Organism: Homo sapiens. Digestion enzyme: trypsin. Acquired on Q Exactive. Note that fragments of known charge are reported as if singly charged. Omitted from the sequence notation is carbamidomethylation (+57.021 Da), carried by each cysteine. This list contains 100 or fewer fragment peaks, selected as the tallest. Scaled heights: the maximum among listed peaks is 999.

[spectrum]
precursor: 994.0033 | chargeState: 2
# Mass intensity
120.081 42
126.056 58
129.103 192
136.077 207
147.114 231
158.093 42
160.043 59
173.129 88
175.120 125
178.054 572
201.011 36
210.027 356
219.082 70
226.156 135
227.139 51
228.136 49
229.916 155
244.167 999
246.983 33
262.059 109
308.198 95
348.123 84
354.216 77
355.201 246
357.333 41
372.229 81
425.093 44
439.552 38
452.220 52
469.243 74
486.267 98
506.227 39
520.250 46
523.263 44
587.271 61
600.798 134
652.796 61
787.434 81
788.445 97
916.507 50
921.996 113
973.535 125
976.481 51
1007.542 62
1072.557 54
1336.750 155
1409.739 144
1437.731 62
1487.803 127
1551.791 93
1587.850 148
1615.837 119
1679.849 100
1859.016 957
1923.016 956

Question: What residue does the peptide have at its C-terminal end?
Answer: K (lysine).

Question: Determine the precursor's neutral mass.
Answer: From (m/z − 1.00728) × 2 we get 1985.992 Da.

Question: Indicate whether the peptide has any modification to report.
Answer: Yes, as follows: oxidation on M1 and oxidation on M4.

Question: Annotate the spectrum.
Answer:
y1 +K 147.114
y2 +P 244.167
y3 +Q 372.229
y4 +N 486.267
y7 +TSI 787.434
y12 1336.750
b2 +M(ox)A 219.082
b3 +E 348.123
b10++ 600.798
y1-H2O 129.103
y2-H2O 226.156
y2-NH3 227.139
y3-H2O 354.216
y3-NH3 355.201
y4-NH3 469.243
b9-CH4SO 1007.542
b14-CH4SO 1551.791
b15-CH4SO 1679.849
int PPL 308.198

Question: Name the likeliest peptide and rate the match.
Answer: M(ox)AEM(ox)RPPLIETSINQPK
Confidence: 99%

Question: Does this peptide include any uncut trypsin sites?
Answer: Missed sites: 0.

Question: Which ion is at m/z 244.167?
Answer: That peak, m/z 244.167, is y2: the last 2 residues (PK), charge 1+.